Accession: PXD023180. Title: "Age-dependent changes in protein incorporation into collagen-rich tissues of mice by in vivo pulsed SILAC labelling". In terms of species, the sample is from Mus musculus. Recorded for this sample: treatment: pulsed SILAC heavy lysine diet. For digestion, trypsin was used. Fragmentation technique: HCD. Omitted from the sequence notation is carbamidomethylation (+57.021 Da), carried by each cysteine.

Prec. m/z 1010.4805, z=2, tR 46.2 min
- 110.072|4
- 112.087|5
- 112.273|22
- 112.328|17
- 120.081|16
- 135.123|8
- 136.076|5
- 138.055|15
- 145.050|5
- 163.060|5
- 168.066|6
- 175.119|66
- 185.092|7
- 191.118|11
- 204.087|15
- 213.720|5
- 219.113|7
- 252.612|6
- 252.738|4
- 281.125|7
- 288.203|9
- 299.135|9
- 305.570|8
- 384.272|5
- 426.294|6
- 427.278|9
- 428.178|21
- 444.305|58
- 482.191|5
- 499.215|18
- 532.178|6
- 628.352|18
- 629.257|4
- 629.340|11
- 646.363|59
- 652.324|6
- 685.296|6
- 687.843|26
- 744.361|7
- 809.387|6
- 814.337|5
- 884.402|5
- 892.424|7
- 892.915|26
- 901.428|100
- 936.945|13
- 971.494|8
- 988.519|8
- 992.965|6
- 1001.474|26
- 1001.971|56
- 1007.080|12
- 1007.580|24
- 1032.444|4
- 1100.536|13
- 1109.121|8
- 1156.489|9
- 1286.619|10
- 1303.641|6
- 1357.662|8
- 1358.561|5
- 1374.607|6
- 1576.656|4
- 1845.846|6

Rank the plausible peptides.
1. FAPSNEAWENLDSDIRR	99%

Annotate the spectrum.
112.087 = R-NH3 immonium | 120.081 = F immonium | 175.119 = y(1) | 185.092 = int. PS | 191.118 = a(2) | 219.113 = b(2) | 281.125 = int. PSN-H2O | 299.135 = int. PSN | 426.294 = y(3)-H2O | 427.278 = y(3)-NH3 | 428.178 = int. PSNE | 444.305 = y(3) | 499.215 = int. PSNEA | 628.352 = y(5)-H2O | 629.257 = b(6)-NH3 | 629.340 = y(5)-NH3 | 646.363 = y(5) | 652.324 = y(10)^2+ | 685.296 = int. PSNEAW | 687.843 = y(11)^2+ | 744.361 = y(6)-NH3 | 809.387 = y(13)^2+ | 892.424 = y(15)-H2O^2+ | 892.915 = y(15)-NH3^2+ | 901.428 = y(15)^2+ | 936.945 = y(16)^2+ | 971.494 = y(8)-NH3 | 988.519 = y(8) | 1001.474 = p-H2O^2+ | 1001.971 = p-NH3^2+ | 1032.444 = b(9) | 1100.536 = y(9)-NH3 | 1286.619 = y(10)-NH3 | 1303.641 = y(10) | 1357.662 = y(11)-NH3 | 1374.607 = b(12) | 1576.656 = b(14) | 1845.846 = b(16)